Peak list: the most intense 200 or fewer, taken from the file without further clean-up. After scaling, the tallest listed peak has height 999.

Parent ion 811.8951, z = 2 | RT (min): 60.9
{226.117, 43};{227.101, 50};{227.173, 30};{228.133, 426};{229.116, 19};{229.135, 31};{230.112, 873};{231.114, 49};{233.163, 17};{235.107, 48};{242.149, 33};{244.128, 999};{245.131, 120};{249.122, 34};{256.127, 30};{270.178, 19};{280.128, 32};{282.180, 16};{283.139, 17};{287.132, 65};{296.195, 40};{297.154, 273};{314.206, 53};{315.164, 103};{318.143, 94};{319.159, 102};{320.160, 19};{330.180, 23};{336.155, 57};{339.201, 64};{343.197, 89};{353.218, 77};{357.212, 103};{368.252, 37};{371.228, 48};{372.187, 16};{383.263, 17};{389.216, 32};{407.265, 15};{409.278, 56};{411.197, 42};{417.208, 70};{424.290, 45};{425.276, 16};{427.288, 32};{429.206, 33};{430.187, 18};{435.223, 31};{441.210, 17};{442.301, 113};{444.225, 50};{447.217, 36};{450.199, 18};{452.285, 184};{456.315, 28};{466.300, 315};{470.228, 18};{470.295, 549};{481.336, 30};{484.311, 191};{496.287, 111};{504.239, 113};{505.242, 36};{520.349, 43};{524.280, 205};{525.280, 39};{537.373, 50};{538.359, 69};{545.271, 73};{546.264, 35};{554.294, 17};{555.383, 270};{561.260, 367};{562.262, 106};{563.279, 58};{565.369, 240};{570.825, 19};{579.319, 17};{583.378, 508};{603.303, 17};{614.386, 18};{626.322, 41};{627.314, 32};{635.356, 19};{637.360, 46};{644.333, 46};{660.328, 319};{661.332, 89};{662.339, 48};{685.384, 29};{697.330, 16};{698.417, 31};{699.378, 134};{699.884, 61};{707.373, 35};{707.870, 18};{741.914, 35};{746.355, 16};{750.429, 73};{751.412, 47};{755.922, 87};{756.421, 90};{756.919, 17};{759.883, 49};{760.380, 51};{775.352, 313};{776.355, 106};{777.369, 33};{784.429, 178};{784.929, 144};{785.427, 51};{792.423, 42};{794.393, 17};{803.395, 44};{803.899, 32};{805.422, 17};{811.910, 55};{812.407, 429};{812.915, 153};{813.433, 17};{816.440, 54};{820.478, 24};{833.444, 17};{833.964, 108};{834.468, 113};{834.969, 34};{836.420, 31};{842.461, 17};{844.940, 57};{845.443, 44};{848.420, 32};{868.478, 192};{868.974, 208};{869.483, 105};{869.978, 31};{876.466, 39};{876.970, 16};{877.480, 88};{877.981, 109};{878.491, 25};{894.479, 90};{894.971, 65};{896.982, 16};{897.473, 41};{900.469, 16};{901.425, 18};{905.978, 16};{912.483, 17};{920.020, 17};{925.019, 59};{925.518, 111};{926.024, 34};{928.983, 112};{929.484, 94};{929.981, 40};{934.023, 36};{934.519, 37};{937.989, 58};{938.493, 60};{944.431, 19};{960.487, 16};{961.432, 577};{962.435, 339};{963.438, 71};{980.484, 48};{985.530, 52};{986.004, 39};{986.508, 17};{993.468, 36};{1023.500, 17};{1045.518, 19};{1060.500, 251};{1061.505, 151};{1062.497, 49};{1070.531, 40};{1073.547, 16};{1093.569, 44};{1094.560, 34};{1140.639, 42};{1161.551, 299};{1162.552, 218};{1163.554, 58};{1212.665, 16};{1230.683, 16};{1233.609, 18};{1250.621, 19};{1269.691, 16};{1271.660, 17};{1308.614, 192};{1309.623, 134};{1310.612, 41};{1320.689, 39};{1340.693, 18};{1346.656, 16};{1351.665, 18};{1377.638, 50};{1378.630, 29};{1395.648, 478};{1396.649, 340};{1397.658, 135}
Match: NISFTVWDVGGQD[+57.0215]K (0.75); or other (0.25)
Measured neutral mass: 1621.776 Da
Annotated peaks:
961.432	y8+
1395.648	y12+
228.133	b2+
561.260	y5+
1396.649	y12+ M+1
962.435	y8+ M+1
660.328	y6+
775.352	y7+
1161.551	y10+
297.154	b3-H2O+
1060.500	y9+
1162.552	y10+ M+1
1308.614	y11+
1061.505	y9+ M+1
1397.658	y12+ M+2
1309.623	y11+ M+1
504.239	y4+
776.355	y7+ M+1
562.262	y5+ M+1
315.164	b3+
319.159	y2+
318.143	SFT-H2O internal
661.332	y6+ M+1
545.271	b5-H2O+
963.438	y8+ M+2
1163.554	y10+ M+2
563.279	b5+
336.155	SFT internal
444.225	b4-H2O+
1377.638	y12-H2O+
662.339	y6+ M+2
644.333	b6-H2O+
447.217	y3+
505.242	y4+ M+1
429.206	y3-H2O+
848.420	b7+
229.135	b2+ M+1
435.223	SFTV internal
1378.630	y12-H2O+ M+1
320.160	y2+ M+1
430.187	y3-NH3+
746.355	y13-NH3++

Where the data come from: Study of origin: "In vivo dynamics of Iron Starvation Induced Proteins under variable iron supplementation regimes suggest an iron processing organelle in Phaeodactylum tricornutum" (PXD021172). The sample comes from Phaeodactylum tricornutum. The sample: material: cells. The proteins were cleaved with trypsin. Source instrument: Q Exactive Plus.